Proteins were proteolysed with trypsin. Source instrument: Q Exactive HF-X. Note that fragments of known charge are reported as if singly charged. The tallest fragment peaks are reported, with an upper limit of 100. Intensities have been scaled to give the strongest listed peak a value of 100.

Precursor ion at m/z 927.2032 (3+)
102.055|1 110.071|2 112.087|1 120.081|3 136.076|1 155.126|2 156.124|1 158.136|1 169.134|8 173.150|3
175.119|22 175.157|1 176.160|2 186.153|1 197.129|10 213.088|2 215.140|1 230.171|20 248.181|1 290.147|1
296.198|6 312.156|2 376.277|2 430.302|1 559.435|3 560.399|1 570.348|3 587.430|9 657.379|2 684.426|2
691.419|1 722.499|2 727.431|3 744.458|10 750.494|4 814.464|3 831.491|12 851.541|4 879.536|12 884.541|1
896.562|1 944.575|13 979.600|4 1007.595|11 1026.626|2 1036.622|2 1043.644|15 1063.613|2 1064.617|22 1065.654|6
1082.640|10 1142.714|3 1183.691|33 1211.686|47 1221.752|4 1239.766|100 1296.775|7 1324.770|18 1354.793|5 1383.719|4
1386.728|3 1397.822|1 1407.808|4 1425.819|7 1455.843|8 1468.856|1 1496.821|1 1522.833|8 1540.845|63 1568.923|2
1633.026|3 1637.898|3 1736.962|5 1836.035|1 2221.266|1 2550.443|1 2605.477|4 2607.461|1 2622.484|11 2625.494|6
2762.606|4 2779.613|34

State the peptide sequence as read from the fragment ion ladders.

A neutral mass of 2778.588 Da follows from the precursor at m/z 927.2032 with charge 3+.

With water plus a proton (19.018) as the starting point, the y ladder from the C-terminus reads:
y1 175.119: +156.101 = R
y2 290.147: +115.028 = D
y4 744.458: +454.311 = possibly K(+229.16) + P
y5 831.491: +87.033 = S
y6 944.575: +113.084 = L/I
y7 1043.644: +99.069 = V
y8 1142.714: +99.070 = V
y9 1239.766: +97.052 = P
y10 1354.793: +115.027 = D
y11 1455.843: +101.050 = T
y12 1568.923: +113.080 = L/I
Subtract the last y ion from the whole peptide (MH+): 1210.67 = an open gap

The b series is read from the N-terminus and starts from a proton (1.007):
b1 587.430: +586.423 = K(+229.16) with the terminal +229.16
b2 750.494: +163.064 = Y
b3 879.536: +129.042 = E
b4 1007.595: +128.059 = Q
b5 1064.617: +57.022 = G
b6 1211.686: +147.069 = F
b7 1324.770: +113.084 = L/I
b8 1425.819: +101.049 = T
b9 1540.845: +115.026 = D
b10 1637.898: +97.053 = P
b11 1736.962: +99.064 = V
b12 1836.035: +99.073 = V
b(n) 2605.477: +769.442 = an open gap
Final b -> MH+ less water: 156.11 = R

Reading, N- to C-terminus: [+229.1629]-K[+229.1629]YEQGFLTDPVVLS[454.311 Da]DR (unresolved stretches are given as masses). L is written for L/I.

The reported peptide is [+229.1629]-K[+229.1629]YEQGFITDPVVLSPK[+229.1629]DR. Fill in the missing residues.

The gap of 454.311 is PK[+229.1629], calculated 454.311.
Peptide mass: 2778.589 Da (calculated).

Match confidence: 99%
Assigned peaks: 1239.77 y9 | 1540.85 b9 | 1211.69 b6 | 2779.61 parent | 1183.69 a6 | 1064.62 b5 | 175.12 y1 | 230.17 whole tag | 1324.77 b7 | 1043.64 y7 | 944.58 y6 | 831.49 y5 | 879.54 b3 | 1007.60 b4 | 744.46 y4 | 197.13 internal PV | 587.43 b1 | 169.13 internal PV-CO | 1522.83 b9-H2O | 1455.84 y11 | 1425.82 b8 | 1296.78 a7 | 296.20 internal PVV | 1354.79 y10 | 1736.96 b11 | 851.54 a3 | 979.60 a4 | 750.49 b2 | 2605.48 b17 | 1221.75 y9-H2O | 1407.81 b8-H2O | 1142.71 y8 | 1637.90 b10 | 120.08 Imm-F | 570.35 internal PK[+229.1629]D | 814.46 y5-NH3 | 559.44 a1 | 727.43 y4-NH3 | 657.38 internal SPK[+229.1629]D | 722.50 a2 | 312.16 internal DPV | 1036.62 a5 | 213.09 internal DP | 1568.92 y12 | 1026.63 y7-NH3 | 136.08 Imm-Y | 102.06 Imm-E | 215.14 internal IT | 112.09 Imm-R-NH3 | 1836.04 b12 | 1397.82 a8 | 290.15 y2